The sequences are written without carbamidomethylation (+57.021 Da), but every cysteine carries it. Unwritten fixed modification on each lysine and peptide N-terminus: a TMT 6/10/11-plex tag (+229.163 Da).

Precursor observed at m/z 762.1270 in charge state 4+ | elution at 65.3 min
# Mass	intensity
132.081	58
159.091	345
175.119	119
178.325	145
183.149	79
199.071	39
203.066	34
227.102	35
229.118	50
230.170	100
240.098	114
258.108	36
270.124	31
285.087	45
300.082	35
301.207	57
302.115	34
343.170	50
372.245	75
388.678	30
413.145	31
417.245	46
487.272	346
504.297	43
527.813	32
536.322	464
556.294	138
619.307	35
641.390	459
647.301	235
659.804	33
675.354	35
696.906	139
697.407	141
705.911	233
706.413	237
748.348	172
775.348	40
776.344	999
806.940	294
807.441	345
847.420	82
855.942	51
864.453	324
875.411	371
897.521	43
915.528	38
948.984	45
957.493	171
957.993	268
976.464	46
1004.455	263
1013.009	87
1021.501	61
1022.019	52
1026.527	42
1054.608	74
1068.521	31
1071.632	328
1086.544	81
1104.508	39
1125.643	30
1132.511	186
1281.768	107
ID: AADCEVEQWDSDEPIPAKELER
Estimated confidence: confident, 99%
Next best: -
Modifications: only the fixed ones | Precursor error: -0.5 ppm | Explained intensity: 86% | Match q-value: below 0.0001 | Species: Homo sapiens | Measured neutral mass: 3044.479 Da
Ion assignments:
b5	776.344
y7++	536.322
y9++	641.390
b6	875.411
b3	487.272
y12++ isotope	807.441
Imm-W	159.091
y7	1071.632
y13++	864.453
y12++	806.940
y14++ isotope	957.993
b7	1004.455
y10++ isotope	706.413
b4	647.301
y10++	705.911
b8	1132.511
a5	748.348
y14++	957.493
y10-H2O++ isotope	697.407
y10-H2O++	696.906
y1	175.119
EQ-H2O internal	240.098
y9	1281.768
cleaved tag	230.170
y15-NH3++	1013.009
a6	847.420
b2	372.245
y7-NH3	1054.608
b1	301.207
y13-NH3++	855.942
EV internal	229.118
a7	976.464
y3	417.245
y14-NH3++	948.984
PAKELE internal	897.521
EQ internal	258.108
EP internal	227.102
a4	619.307
WD internal	302.115
DS internal	203.066
y7-NH3++	527.813

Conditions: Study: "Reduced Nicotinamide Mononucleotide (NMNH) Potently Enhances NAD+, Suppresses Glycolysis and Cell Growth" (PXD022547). Sampled organism(s): Homo sapiens. The sample: material: cultured cells. The digest was prepared with trypsin. Run on Orbitrap Fusion Lumos, fragmented with HCD.